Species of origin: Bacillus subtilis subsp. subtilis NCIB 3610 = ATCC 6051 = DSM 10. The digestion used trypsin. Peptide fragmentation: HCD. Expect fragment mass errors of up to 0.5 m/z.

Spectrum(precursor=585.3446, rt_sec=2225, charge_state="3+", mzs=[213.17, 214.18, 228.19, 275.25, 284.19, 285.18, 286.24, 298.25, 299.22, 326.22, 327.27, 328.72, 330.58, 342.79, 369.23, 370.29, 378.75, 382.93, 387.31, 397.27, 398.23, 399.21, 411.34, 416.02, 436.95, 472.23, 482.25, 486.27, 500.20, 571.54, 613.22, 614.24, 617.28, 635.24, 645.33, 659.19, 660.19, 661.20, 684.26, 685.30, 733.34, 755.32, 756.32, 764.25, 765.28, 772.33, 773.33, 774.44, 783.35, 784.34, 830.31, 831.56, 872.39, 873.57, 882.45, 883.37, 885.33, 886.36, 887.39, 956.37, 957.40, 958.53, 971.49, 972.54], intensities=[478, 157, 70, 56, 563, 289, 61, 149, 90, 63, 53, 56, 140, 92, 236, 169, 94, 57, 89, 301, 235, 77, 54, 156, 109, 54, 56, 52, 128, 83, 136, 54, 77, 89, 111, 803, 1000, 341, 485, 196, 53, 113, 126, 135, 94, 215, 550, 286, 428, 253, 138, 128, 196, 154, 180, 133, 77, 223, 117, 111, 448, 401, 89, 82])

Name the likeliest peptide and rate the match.
VREDIAVVVQEQLKK
Chance of being right: 0.99

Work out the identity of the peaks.
y(6): 773.33
b(6): 684.26
b(7): 783.35
y(6) iso1: 774.44
b(7) iso1: 784.34
y(7): 872.39
b(8): 882.45
b(5): 613.22
b(4): 500.20
y(6)-NH3: 756.32
y(6)-H2O: 755.32
y(5): 645.33
y(7)(2+): 436.95
b(6)(2+): 342.79
y(8): 971.49
y(6)(2+): 387.31
y(10)(2+): 571.54
a(2): 228.19
y(2): 275.25
b(5) iso1: 614.24
a(4): 472.23
y(8)(2+): 486.27

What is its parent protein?
Oligopeptide-binding protein AppA (appA, P42061), residues 395 to 409.

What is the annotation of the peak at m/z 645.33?
Identity of m/z 645.33: y(5) - the last 5 residues (EQLKK), charge 1+.

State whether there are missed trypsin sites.
The number of missed sites is 2: after R2 and K14.